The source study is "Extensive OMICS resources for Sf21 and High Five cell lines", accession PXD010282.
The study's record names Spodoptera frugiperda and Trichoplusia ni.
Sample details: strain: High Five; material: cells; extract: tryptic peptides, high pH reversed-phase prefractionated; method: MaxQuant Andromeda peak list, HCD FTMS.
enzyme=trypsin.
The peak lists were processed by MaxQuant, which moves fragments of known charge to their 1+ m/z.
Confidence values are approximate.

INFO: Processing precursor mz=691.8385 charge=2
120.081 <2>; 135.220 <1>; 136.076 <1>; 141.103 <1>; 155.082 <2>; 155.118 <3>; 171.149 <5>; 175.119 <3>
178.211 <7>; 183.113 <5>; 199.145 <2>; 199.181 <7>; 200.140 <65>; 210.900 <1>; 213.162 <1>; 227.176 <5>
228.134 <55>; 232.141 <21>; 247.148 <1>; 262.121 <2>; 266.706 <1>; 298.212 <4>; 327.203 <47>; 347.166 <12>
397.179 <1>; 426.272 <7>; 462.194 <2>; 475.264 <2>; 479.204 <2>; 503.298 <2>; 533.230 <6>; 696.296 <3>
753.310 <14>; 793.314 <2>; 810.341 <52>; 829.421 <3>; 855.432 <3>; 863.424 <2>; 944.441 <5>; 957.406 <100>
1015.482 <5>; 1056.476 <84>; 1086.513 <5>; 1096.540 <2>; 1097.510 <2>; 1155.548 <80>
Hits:
1. NIVVFGGYADDGR | 99%
Precursor error: -0.1 ppm
Explained intensity: 89%
Bond coverage: 11 of 12
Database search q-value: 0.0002
Source protein: Kelch domain-containing protein 4 (LOC113492962, A0A7E5VE23)
Location: 193-205
Neutral mass: 1381.662 Da
Order not fixed by the main ion series: N1-I2
Labelled peaks: 120.081 [imm. F]; 136.076 [imm. Y]; 171.149 [VV-CO internal]; 175.119 [y1]; 199.145 [VV internal]; 200.140 [a2]; 213.162 [IV internal]; 228.134 [b2]; 232.141 [y2]; 262.121 [FGG internal]; 327.203 [b3]; 347.166 [y3]; 426.272 [b4]; 462.194 [y4]; 479.204 [y9++]; 533.230 [y5]; 696.296 [y6]; 753.310 [y7]; 793.314 [y8-NH3]; 810.341 [y8]; 957.406 [y9]; 1056.476 [y10]; 1155.548 [y11]